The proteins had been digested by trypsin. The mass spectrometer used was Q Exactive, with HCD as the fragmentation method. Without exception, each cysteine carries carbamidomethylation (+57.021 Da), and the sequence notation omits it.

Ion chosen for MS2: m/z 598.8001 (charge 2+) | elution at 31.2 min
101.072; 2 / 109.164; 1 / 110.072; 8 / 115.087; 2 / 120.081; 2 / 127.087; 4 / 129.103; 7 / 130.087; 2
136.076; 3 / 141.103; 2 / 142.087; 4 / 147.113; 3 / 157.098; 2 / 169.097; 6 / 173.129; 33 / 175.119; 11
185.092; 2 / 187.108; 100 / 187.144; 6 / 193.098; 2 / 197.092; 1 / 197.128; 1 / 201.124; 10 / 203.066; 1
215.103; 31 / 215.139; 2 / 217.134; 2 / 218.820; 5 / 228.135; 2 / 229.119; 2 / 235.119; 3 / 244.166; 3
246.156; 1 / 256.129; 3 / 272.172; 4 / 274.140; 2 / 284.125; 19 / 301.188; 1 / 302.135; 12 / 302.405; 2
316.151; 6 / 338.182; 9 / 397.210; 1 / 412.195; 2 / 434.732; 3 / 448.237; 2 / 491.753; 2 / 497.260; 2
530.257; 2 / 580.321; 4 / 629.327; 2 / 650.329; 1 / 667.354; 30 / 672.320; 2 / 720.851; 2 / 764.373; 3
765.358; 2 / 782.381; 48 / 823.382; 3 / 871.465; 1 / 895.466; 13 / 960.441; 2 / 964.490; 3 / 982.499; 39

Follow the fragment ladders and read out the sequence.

A neutral mass of 1195.586 Da follows from the precursor at m/z 598.8001 with charge 2+.

Reading from the C-terminal end, the y series starts at water plus a proton (19.018):
y1 175.119: +156.101 = R
y2 338.182: +163.063 = Y
y 580.321: +242.139 = a gap that may be E + L/I, or K + N (this step gives no order)
y 667.354: +87.033 = S
y 782.381: +115.027 = D
y 895.466: +113.085 = L/I
y 982.499: +87.033 = S
MH+ minus the last y ion: 214.09 = a gap that may be D + V (this step gives no order)

In the b series, reading runs from the N-terminus and begins at a proton (1.007):
b2 215.103: +214.096 = a gap that may be D + V (this step gives no order)
b3 302.135: +87.032 = S

These steps get as far as [gap 214.096]SLDS[gap 242.139]YR, leaving the gaps open. Leu and Ile weigh the same, so both are written L.

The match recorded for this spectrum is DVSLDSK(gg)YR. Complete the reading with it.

The gap of 214.096 is DV, calculated 214.095.
The gap of 242.139 is K(gg), calculated 242.138.
The whole peptide comes to 1195.583 Da, against 1195.586 measured.

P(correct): 99%
What each peak is: 187.108 = a_2; 782.381 = y_5; 982.499 = y_7; 173.129 = int. SL-CO; 215.103 = b_2; 667.354 = y_4; 284.125 = b_3-H2O; 895.466 = y_6; 302.135 = b_3; 175.119 = y_1; 201.124 = int. SL; 338.182 = y_2; 316.151 = int. SLD; 580.321 = y_3; 964.490 = y_7-H2O; 764.373 = y_5-H2O; 136.076 = Y immonium; 491.753 = y_7++; 274.140 = a_3; 765.358 = y_5-NH3; 229.119 = int. LD; 448.237 = y_6++; 197.092 = b_2-H2O; 397.210 = b_4-H2O; 203.066 = int. DS; 650.329 = y_4-NH3